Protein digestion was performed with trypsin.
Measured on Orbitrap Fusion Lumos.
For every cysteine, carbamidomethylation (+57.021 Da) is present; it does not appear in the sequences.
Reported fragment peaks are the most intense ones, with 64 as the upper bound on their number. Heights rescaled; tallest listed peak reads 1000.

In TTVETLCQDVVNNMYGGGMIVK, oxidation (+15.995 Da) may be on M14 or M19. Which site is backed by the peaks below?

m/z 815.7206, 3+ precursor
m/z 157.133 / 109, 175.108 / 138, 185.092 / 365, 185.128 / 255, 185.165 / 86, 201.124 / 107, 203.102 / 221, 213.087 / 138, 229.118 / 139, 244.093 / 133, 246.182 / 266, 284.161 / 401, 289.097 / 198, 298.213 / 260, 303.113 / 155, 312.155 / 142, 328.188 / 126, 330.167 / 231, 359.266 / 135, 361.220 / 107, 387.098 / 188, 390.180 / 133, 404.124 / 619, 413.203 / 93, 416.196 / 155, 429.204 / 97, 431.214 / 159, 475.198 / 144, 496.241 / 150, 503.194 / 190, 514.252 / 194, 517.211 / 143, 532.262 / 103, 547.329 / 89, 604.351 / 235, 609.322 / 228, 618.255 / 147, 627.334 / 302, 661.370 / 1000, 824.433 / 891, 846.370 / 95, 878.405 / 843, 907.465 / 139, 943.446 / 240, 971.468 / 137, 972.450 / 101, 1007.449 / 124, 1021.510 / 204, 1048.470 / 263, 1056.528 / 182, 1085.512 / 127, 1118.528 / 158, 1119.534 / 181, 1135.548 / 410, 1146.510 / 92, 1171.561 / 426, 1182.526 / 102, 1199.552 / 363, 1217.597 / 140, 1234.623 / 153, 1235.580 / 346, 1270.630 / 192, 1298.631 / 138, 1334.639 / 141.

The ion evidence from y6+ at 604.351, y7+ at 661.370 and y8+ at 824.433 matches a modified M14 and not a modification on M19. The location is M14: TTVETLCQDVVNNM[Oxidation]YGGGMIVK.

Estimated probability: 99%
Fragment ions: 661.370 = y7+; 824.433 = y8+; 404.124 = int. CQD; 284.161 = b3-H2O+; 185.092 = b2-H2O+; 1199.552 = y11+; 627.334 = b6-H2O+; 246.182 = y2+; 1048.470 = b9+; 604.351 = y6+; 330.167 = int. TVE; 203.102 = b2+; 1021.510 = y10-CH4SO+; 289.097 = int. CQ; 514.252 = b5-H2O+; 503.194 = int. CQDV; 431.214 = b4+; 303.113 = int. GGGM; 1234.623 = y12-CH4SO+; 475.198 = int. VNNM[Oxidation]; 517.211 = int. LCQD; 312.155 = int. TVE-H2O; 229.118 = int. VE; 175.108 = a2+; 1298.631 = y12+; 971.468 = y9+; 359.266 = y3+; 244.093 = int. QD; 1085.512 = y10+; 201.124 = int. TV; 532.262 = b5+; 1182.526 = y11-NH3+; 413.203 = b4-H2O+; 547.329 = y5+
Probably co-isolated: AILVDLEPGTM[Oxidation]DSVR (2+), giving 185.128 = b2+; 298.213 = b3+; 361.220 = y3+; 878.405 = y8+; 1007.449 = y9+